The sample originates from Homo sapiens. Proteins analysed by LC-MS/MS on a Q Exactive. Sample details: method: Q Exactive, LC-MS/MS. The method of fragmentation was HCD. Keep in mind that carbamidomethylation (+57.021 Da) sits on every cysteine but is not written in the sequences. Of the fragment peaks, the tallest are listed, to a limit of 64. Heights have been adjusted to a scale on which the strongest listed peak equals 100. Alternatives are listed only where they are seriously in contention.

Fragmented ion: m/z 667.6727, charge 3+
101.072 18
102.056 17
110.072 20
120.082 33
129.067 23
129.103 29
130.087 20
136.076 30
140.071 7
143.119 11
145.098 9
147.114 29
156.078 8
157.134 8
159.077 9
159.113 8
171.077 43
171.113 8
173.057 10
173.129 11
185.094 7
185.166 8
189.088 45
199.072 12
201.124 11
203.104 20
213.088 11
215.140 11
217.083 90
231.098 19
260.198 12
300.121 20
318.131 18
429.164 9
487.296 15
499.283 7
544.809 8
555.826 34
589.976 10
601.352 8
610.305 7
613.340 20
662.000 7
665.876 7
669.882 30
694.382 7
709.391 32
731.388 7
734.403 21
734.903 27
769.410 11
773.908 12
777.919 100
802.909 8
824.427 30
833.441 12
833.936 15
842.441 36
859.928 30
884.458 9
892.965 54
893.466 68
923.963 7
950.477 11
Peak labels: y1 (156.08) | y8^2 (499.28) | y9^2 (555.83) | y10^2 (613.34) | y11^2 (669.88) | y12^2 (734.40) | y13^2 (777.92) | y14^2 (842.44) | y15^2 (892.97) | y16^2 (950.48) | b2 (217.08) | b3 (318.13) | y13-17^2 (769.41) | y14-18^2 (833.44) | b2-18 (199.07) | b3-18 (300.12) | b4-18 (429.16) | a2 (189.09) | precursor-17^3 (662.00) | internal-IS-28 (173.13) | internal-IS (201.12) | internal-TE-28 (203.10) | internal-TE-18 (213.09) | internal-TE (231.10) | immonium E (102.06) | immonium H (110.07) | y12^2 13C (734.90) | y14-18^2 13C (833.94) | y15^2 13C (893.47)
First choice: TDTESELDLISRLSREH, near certain, 99%
Mods: none
Theoretical neutral mass: 1999.9811 Da
Mass error: +7.6 ppm
Share of listed intensity explained: 59%
Order not shown by the fragments: I10-E16